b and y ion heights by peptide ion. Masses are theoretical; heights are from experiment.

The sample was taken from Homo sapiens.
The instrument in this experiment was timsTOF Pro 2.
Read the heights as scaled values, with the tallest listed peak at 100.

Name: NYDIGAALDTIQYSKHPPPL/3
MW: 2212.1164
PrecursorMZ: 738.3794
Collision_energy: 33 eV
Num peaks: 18
278.114 100 b2
326.207 26 y3
393.140 11 b3
423.260 94 y4
506.225 92 b4
533.788 26 y9^2+
640.854 12 y11^2+
775.446 11 y7
790.428 46 y14^2+
825.946 25 y15^2+
827.410 65 b15^2+
854.457 79 y16^2+
910.999 96 y17^2+
938.509 30 y8
968.512 23 y18^2+
1066.568 25 y9
1179.652 11 y10
1395.727 12 y12

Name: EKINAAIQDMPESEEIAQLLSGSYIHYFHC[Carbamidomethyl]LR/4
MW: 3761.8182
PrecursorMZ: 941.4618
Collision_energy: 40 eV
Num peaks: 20
288.203 72 y2
485.272 16 b4
516.745 93 y7^2+
585.293 31 y4
770.362 30 y12^2+
778.867 35 b14^2+
826.904 59 y13^2+
883.446 52 y14^2+
947.475 49 y15^2+
982.994 30 y16^2+
983.516 100 b9
1032.483 41 y7
1039.536 55 y17^2+
1104.057 29 y18^2+
1114.556 24 b10
1145.567 35 y8
1184.589 59 b22^2+
1211.609 71 b11
1212.094 12 y20^2+
1325.142 25 y22^2+

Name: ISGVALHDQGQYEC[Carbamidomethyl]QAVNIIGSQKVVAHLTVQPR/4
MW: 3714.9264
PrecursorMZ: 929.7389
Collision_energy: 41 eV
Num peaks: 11
541.334 43 b6
678.393 57 b7
699.836 53 b13^2+
760.439 65 y14^2+
816.981 96 y15^2+
928.933 100 b17^2+
930.544 98 y17^2+
980.079 35 y18^2+
1020.595 24 y9
1106.559 22 b11
1558.801 41 b29^2+

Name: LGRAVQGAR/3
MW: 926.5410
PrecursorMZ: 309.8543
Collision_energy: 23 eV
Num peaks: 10
246.156 100 y2
265.656 9 y5^2+
303.178 76 y3
327.214 91 b3
398.251 50 b4
407.736 8 y8^2+
431.236 50 y4
497.319 18 b5
530.305 50 y5
601.342 73 y6

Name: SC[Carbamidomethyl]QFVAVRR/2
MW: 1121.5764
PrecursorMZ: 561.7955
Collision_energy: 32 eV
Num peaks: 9
331.220 37 y2
376.129 31 b3
430.288 100 y3
501.326 30 y4
523.197 87 b4
600.394 62 y5
747.462 14 y6
792.371 15 b7
948.472 65 b8

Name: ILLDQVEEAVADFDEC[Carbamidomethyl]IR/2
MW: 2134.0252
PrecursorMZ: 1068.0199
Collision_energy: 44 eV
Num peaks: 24
227.175 100 b2
288.203 49 y2
340.259 48 b3
448.234 13 y3
455.286 13 b4
577.276 14 y4
583.345 40 b5
682.413 100 b6
692.303 64 y5
811.456 45 b7
839.372 66 y6
940.499 53 b8
954.399 28 y7
1011.536 64 b9
1025.436 24 y8
1110.604 27 b10
1124.504 61 y9
1181.641 30 b11
1195.541 54 y10
1296.668 34 b12
1324.584 54 y11
1453.626 61 y12
1552.695 16 y13
1680.753 12 y14

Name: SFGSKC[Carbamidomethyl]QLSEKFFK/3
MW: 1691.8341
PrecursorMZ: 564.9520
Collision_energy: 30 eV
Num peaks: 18
285.176 57 y4^2+
292.129 31 b3
379.161 15 b4
441.250 64 y3
507.256 15 b5
569.345 83 y4
657.847 15 y10^2+
667.287 45 b6
698.387 13 y5
701.363 27 y11^2+
729.874 77 y12^2+
773.872 16 b13^2+
785.419 60 y6
795.345 29 b7
803.408 100 y13^2+
898.503 31 y7
1026.562 69 y8
1186.593 32 y9